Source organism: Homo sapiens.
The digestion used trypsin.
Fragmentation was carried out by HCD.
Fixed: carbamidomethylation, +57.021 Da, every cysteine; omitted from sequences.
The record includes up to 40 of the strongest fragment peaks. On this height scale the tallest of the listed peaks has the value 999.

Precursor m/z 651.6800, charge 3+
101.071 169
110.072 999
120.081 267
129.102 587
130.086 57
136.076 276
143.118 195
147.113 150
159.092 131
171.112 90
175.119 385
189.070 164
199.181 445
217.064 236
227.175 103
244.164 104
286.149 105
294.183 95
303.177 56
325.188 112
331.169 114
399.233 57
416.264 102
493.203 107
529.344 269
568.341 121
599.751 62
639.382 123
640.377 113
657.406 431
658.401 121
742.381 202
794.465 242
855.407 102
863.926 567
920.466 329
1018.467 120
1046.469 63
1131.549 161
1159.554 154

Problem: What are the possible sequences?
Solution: {"LLNECREMLHQIIQR": "99%"}

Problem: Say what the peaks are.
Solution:
101.071 imm(Q)
110.072 imm(H)
175.119 y1
199.181 a2
227.175 b2
286.149 y2-NH3
303.177 y2
399.233 y3-NH3
416.264 y3
529.344 y4
640.377 y5-NH3
657.406 y5
742.381 y11^2
794.465 y6
855.407 y13-NH3^2
863.926 y13^2
920.466 y14^2
1046.469 b8
1159.554 b9

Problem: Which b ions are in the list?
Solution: b2, b8 and b9.

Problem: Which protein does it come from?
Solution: Tumor necrosis factor alpha-induced protein 8 (TNFAIP8, O95379), residues 131 to 145.

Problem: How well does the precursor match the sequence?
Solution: The m/z should be 651.6768 in theory, so the error is +5.0 ppm.

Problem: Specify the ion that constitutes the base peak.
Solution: The peak at m/z 110.072 is imm(H): the immonium ion of histidine.